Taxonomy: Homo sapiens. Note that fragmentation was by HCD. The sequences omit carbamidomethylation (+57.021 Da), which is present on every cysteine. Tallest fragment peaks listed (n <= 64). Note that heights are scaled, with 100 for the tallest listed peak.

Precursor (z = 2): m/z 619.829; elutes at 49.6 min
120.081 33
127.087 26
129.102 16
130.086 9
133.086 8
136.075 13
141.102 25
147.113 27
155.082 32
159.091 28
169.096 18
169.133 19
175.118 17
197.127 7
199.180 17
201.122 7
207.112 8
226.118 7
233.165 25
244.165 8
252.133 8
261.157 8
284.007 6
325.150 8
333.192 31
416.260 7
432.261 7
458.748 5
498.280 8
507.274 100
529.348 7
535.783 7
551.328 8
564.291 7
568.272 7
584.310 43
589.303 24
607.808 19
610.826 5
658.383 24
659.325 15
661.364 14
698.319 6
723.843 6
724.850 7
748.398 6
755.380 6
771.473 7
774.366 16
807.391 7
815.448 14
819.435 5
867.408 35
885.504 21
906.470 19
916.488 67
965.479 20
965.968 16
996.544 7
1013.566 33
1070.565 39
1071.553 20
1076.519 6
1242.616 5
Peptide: APGPPASSAAVWK - 99%
Modified residues: none; Calculated monoisotopic mass: 1237.6455 Da; Matched intensity: 51%; Bond coverage: 10 of 12; Protein match: Zinc finger protein 414 (ZNF414, Q96IQ9); Location: 276-288; Residues whose order the peaks leave open: S8-A10
Labelled peaks:
120.081 33 n/a
127.087 26 internal PG-28
129.102 16 y1-18
130.086 9 y1-17
133.086 8 n/a
136.075 13 n/a
141.102 25 a2
147.113 27 y1
155.082 32 internal PG
159.091 28 Imm-W
169.096 18 b2
169.133 19 n/a
175.118 17 n/a
197.127 7 n/a
199.180 17 n/a
201.122 7 n/a
207.112 8 n/a
226.118 7 b3
233.165 25 n/a
244.165 8 n/a
252.133 8 internal PGP
261.157 8 n/a
284.007 6 n/a
325.150 8 n/a
333.192 31 y2
416.260 7 n/a
432.261 7 y3
458.748 5 y9^2
498.280 8 n/a
507.274 100 y10^2
529.348 7 n/a
535.783 7 y11^2
551.328 8 n/a
564.291 7 n/a
568.272 7 n/a
584.310 43 y12^2
589.303 24 n/a
607.808 19 n/a
610.826 5 precursor-18^2
658.383 24 n/a
659.325 15 n/a
661.364 14 y6
698.319 6 n/a
723.843 6 n/a
724.850 7 n/a
748.398 6 y7
755.380 6 n/a
771.473 7 n/a
774.366 16 n/a
807.391 7 b10
815.448 14 n/a
819.435 5 y8
867.408 35 n/a
885.504 21 n/a
906.470 19 b11
916.488 67 y9
965.479 20 n/a
965.968 16 n/a
996.544 7 n/a
1013.566 33 n/a
1070.565 39 y11
1071.553 20 n/a
1076.519 6 n/a
1242.616 5 n/a